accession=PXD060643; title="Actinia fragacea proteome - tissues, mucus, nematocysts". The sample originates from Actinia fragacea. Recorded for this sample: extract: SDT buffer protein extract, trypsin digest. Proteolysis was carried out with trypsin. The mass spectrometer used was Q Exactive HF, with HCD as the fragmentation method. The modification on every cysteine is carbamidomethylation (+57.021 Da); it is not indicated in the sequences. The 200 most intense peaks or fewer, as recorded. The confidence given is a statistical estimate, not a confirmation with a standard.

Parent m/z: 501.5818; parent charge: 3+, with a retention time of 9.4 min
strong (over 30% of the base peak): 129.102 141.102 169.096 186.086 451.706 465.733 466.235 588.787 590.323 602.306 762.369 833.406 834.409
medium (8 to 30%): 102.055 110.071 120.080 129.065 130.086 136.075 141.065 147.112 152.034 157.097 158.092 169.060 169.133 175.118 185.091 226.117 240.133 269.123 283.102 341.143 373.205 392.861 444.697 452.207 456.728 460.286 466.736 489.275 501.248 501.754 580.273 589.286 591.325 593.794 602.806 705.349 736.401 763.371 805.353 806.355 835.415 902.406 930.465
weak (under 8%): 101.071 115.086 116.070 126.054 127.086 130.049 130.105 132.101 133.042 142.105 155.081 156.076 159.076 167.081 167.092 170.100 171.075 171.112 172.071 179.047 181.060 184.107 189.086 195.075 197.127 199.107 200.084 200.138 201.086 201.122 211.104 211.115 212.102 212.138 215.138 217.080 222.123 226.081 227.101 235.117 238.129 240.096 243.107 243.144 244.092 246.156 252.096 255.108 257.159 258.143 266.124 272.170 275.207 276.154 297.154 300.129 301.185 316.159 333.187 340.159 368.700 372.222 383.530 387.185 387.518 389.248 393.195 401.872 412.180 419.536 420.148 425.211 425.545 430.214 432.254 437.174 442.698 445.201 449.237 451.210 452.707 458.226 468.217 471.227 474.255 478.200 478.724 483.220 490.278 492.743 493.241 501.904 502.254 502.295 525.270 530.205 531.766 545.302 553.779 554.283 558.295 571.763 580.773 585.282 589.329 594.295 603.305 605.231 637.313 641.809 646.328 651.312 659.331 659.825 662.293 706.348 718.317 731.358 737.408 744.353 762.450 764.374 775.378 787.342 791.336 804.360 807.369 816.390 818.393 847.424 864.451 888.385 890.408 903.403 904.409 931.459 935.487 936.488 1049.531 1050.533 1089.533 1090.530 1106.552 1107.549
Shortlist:
#1 GQNPGNAQFEANKK (prob. 99%)
Molecular formula: C63H99N21O22; Explained intensity: 21%; Bonds covered: 12 of 13; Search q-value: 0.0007; Source protein: Uncharacterized protein LOC116290842 (LOC116290842, A0A6P8HFQ7); Precursor neutral mass: 1501.724 Da
Annotated peaks: 101.071: immonium Q; 102.055: immonium E; 120.080: immonium F; 129.102: y1-H2O; 130.086: y1-NH3; 130.105: y1-H2O iso1; 147.112: y1; 158.092: a2; 169.060: b2-NH3; 186.086: b2; 275.207: y2; 283.102: b3-NH3; 300.129: b3; 368.700: y6^2; 372.222: y3-NH3; 389.248: y3; 401.872: y11^3; 437.174: b5-NH3; 460.286: y4; 525.270: y9^2; 553.779: y10^2; 554.283: y10^2 iso1; 589.329: y5; 593.794: y11-NH3^2; 594.295: y11-NH3^2 iso1; 602.306: y11^2; 602.806: y11^2 iso1; 603.305: y11^2 iso2; 659.331: y12^2; 736.401: y6; 737.408: y6 iso1; 847.424: y7-NH3; 864.451: y7; 935.487: y8; 936.488: y8 iso1; 1049.531: y9; 1050.533: y9 iso1; 1089.533: y10-NH3; 1090.530: y10-NH3 iso1; 1106.552: y10; 1107.549: y10 iso1